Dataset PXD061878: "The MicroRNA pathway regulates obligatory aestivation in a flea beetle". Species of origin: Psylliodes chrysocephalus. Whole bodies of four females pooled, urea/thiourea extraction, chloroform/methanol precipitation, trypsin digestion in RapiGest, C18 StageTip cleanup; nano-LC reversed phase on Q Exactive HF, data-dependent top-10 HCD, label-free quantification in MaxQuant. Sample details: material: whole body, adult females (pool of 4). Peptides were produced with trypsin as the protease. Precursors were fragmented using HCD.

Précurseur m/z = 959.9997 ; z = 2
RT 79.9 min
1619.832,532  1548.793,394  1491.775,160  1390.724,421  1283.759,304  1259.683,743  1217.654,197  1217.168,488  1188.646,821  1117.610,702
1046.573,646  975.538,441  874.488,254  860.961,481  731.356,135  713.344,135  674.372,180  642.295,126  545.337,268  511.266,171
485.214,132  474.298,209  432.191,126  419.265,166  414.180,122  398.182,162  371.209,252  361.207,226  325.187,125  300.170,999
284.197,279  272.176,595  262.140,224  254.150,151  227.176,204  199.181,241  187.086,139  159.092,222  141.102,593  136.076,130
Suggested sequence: IWAGTMAAAATSLEALVDK
Match confidence: 99%
PTMs: none; Chemical formula: C85H139N21O27S; Precursor error: -1.1 ppm; Matched intensity: 66%; Backbone bonds with an ion: 13 of 18; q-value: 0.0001; Source protein: Regucalcin (PSYICH_LOCUS8466, A0A9P0CXQ7); Protein's organism: Psylliodes chrysocephalus; Order not shown by the fragments: I1-W2, S12-L13, E14-L16, D18-K19
Matched peaks:
1619.832,532(y17)  1548.793,394(y16)  1491.775,160(y15)  1390.724,421(y14)  1283.759,304(?)  1259.683,743(y13)  1217.654,197(?)  1217.168,488(?)  1188.646,821(y12)  1117.610,702(y11)
1046.573,646(y10)  975.538,441(y9)  874.488,254(y8)  860.961,481(?)  731.356,135(b7)  713.344,135(b7-H2O)  674.372,180(y6)  642.295,126(?)  545.337,268(?)  511.266,171(b5-H2O)
485.214,132(?)  474.298,209(?)  432.191,126(?)  419.265,166(?)  414.180,122(?)  398.182,162(?)  371.209,252(b3)  361.207,226(y3)  325.187,125(?)  300.170,999(b2)
284.197,279(int ALV)  272.176,595(a2)  262.140,224(y2)  254.150,151(?)  227.176,204(?)  199.181,241(?)  187.086,139(?)  159.092,222(imm W)  141.102,593(?)  136.076,130(?)